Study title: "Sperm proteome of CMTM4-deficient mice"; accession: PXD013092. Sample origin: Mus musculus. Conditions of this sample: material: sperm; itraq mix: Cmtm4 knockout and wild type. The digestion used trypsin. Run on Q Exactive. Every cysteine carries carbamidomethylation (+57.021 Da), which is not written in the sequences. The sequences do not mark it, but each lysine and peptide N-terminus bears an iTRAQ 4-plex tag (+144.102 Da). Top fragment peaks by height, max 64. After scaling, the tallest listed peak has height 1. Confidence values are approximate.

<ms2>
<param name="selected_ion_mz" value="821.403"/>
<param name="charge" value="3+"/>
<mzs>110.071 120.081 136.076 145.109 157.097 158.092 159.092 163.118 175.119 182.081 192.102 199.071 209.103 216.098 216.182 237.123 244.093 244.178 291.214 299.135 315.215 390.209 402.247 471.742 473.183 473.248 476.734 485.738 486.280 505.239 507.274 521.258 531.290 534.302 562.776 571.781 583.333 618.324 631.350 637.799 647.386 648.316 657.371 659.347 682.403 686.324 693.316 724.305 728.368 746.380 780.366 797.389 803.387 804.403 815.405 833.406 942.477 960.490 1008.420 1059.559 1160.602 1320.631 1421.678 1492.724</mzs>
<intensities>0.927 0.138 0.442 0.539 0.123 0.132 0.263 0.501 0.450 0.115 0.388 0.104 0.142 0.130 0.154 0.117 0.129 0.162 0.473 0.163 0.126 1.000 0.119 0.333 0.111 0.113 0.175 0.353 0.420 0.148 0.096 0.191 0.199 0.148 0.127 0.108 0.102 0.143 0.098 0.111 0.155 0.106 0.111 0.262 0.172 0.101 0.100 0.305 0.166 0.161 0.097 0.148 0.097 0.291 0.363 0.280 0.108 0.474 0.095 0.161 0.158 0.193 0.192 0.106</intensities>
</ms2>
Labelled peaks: y1+ at 175.119, y4+ at 390.209, y5+ at 505.239, y6+ at 618.324, y7+ at 804.403, y9+ at 960.490, y10+ at 1059.559, y11+ at 1160.602, y12+ at 1320.631, y13+ at 1421.678, y14+ at 1492.724, b1+ at 244.178, b2+ at 315.215, b3+ at 402.247, b4+ at 531.290, b5+ at 659.347, b6+ at 746.380, b7+ at 833.406, b8++ at 485.738, b9++ at 521.258, b10++ at 571.781, b14++ at 780.366, y1-NH3+ at 158.092, y9-H2O+ at 942.477, y9-H2O++ at 471.742, b6-H2O+ at 728.368, b8-H2O++ at 476.734, b10-H2O++ at 562.776, b12-H2O++ at 693.316, a1+ at 216.182, a5+ at 631.350, internal VG at 157.097, internal HA at 209.103, internal QS at 216.098, internal DAG at 244.093, imm. H at 110.071, imm. W at 159.092, tag ion at 145.109
Rank 1: VASEQSSHATCTVGVWIDAGSR
Confidence: 0.99
Share of listed intensity explained: 63%
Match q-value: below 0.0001
Measured neutral mass: 2461.187 Da
Stretches of unproven order: A19-S21